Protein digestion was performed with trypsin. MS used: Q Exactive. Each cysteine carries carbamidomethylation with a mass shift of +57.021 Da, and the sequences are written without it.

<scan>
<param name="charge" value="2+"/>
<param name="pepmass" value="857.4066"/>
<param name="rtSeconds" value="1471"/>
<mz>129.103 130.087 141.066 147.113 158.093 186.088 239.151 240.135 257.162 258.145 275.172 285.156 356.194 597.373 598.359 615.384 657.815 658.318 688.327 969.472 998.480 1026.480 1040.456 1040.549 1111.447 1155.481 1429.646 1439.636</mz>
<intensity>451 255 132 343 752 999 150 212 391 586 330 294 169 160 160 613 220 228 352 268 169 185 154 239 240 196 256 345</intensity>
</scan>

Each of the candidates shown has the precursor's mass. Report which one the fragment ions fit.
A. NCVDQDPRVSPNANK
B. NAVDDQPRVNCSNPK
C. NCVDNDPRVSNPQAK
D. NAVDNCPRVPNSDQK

D

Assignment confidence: 99%
Peak identities: 147.113 (y1 +K), 275.172 (y2 +Q), 688.327 (y6), 1040.549 (y9 +PRV), 657.815 (y11²⁺ +NC), 1429.646 (y12 +D), 186.088 (b2 +NA), 285.156 (b3 +V), 1026.480 (b9), 1439.636 (b13), 129.103 (y1-H2O), 130.087 (y1-NH3), 258.145 (y2-NH3), 158.093 (a2), 257.162 (a3), 998.480 (a9), 658.318 (y11²⁺ M+1)